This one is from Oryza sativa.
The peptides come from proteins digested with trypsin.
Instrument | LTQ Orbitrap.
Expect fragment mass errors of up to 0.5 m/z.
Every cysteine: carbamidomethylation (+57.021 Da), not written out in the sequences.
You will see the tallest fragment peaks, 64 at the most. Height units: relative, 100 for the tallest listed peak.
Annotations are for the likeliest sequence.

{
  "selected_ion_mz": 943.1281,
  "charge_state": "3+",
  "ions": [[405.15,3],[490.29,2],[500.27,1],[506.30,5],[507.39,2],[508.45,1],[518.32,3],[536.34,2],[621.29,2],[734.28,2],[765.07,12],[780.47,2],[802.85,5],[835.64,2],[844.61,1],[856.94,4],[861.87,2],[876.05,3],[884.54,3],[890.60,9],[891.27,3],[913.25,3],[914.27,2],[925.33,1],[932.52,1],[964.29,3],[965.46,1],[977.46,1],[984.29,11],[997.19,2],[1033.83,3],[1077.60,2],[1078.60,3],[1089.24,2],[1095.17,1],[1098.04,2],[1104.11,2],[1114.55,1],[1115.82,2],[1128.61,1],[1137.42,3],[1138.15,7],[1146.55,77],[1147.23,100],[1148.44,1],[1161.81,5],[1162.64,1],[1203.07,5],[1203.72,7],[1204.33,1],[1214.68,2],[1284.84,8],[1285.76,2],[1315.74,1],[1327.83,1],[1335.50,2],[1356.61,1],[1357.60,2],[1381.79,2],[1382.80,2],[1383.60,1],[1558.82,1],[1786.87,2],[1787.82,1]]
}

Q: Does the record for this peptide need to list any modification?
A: None.

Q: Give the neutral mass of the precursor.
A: 2826.362 Da, where the mass equals 3 times (m/z − 1.00728).

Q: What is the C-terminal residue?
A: R, that is, arginine.

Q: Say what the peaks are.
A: y4 (506.30) | y10 (1214.68) | y13 +GWT (1558.82) | y15(2+) +HE (913.25) | y17(2+) +AA (984.29) | y18(2+) +V (1033.83) | y20(2+) +PE (1146.55) | y20(3+) (765.07) | y21(2+) +L (1203.07) | y22(2+) +Y (1284.84) | y22(3+) (856.94) | y23(2+) +T (1335.50) | y23(3+) (890.60) | b5 (536.34) | b16(2+) (876.05) | b21(2+) (1161.81) | b4-H2O (405.15) | b5-H2O (518.32) | y4 isotope (507.39)

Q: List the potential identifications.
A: SATYLPEVAAHEGWTHLETIDSLMR
Match probability: 99%

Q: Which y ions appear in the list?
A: y4, y10, y13, y15, y17, y18, y20, y21, y22 and y23.

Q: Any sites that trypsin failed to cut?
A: Missed cleavages: none.